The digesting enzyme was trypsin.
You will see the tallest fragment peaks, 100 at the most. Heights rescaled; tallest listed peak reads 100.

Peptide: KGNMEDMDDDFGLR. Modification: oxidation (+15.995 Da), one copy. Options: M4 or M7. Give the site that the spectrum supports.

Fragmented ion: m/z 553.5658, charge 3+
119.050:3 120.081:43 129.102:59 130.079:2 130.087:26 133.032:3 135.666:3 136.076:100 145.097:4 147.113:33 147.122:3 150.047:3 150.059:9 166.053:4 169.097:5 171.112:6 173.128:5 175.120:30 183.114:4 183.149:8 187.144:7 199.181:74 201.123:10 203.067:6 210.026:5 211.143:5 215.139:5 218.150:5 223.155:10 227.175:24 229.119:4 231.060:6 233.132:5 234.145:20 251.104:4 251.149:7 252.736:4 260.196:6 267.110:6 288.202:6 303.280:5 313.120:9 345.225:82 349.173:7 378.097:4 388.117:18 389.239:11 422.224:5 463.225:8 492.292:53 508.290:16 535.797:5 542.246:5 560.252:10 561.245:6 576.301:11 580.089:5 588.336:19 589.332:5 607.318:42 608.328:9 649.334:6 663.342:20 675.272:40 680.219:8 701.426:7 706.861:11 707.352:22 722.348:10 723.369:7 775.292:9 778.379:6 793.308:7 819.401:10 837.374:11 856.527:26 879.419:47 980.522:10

The ion evidence from b5 at 560.252 and b6 at 675.272 matches a modified M7 and not a modification on M4. Localized to M7: KGNMEDM(+15.99)DDDFGLR.

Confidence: near certain, 99%
Assignments: 120.081: imm F, 169.097: b2-17, 175.120: y1, 288.202: y2, 345.225: y3, 378.097: int. DM(+15.99)D, 492.292: y4, 542.246: b5-18, 560.252: b5, 607.318: y5, 675.272: b6, 722.348: y6, 837.374: y7